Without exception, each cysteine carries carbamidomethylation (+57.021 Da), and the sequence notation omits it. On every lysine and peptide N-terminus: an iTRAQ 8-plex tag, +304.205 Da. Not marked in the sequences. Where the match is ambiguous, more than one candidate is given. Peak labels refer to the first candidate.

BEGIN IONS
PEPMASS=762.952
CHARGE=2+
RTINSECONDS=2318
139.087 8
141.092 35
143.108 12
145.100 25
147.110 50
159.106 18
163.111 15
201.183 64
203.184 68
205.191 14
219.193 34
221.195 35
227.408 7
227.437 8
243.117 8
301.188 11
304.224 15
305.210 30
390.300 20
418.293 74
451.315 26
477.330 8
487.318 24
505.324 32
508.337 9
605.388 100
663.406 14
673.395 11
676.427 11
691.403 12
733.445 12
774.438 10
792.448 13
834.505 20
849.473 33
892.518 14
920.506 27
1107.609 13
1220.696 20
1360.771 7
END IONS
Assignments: 451.32: y1 +K, 508.34: y2 +G, 605.39: y3 +P, 676.43: y4 +A, 733.45: y5 +G, 834.51: y6 +T, 1107.61: y8 +SW, 418.29: b1 +L, 505.32: b2 +S, 691.40: b3 +W, 792.45: b4 +T, 849.47: b5 +G, 920.51: b6 +A, 487.32: b2-H2O, 673.40: b3-H2O, 774.44: b4-H2O, 390.30: a1, 477.33: a2, 663.41: a3, 892.52: a6, 305.21: cleaved tag
Candidates, best first:
1) LSWTGAPGK | high, 99%
Molecular formula: C56[13C]14H113N17[15N]2O18
Theoretical neutral mass: 1523.8921 Da
Share of listed intensity explained: 53%
From protein: Collagen type XII alpha 1 chain (COL12A1, A0A452F8J7)
Location: 829-837
Protein's organism: Capra hircus
Neutral mass: 1523.889 Da
Stretches of unproven order: none

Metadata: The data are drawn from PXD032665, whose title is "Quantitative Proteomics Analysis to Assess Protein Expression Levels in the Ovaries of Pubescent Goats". This one is from Capra hircus. The sample: strain: Anhui white goat; material: ovary; itraq mix: prepubertal and pubertal ovaries. The peptides result from digestion with trypsin. Source instrument: Q Exactive HF.